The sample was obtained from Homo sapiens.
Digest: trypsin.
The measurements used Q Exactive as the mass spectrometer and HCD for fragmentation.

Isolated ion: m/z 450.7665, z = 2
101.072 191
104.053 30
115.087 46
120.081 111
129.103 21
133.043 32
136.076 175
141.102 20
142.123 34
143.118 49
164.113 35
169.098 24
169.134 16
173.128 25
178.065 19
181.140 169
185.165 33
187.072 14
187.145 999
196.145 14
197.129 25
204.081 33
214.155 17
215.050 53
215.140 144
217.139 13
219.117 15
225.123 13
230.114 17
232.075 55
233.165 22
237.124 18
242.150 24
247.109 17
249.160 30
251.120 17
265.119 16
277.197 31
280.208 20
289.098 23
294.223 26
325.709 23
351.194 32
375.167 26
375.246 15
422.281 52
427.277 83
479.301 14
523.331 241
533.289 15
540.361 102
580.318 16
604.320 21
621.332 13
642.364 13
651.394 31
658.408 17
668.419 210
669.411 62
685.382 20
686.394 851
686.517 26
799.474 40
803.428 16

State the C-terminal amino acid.
R = arginine.

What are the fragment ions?
181.140 y1; 294.223 y2; 422.281 y3; 523.331 y4; 686.394 y5; 799.474 y6; 215.140 b2; 164.113 y1-17; 277.197 y2-17; 197.129 b2-18; 187.145 a2; 214.155 internal-QI-28; 230.114 internal-TQ; 237.124 internal-YT-28; 242.150 internal-QI; 247.109 internal-YT-18; 265.119 internal-YT; 101.072 imm(Q); 136.076 imm(Y)

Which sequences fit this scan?
TLYTQIR[Label:13C(6)], secure

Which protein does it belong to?
COP9 signalosome complex subunit 1 (GPS1, Q13098), residues 364 to 370.

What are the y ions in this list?
y1, y2, y3, y4, y5 and y6.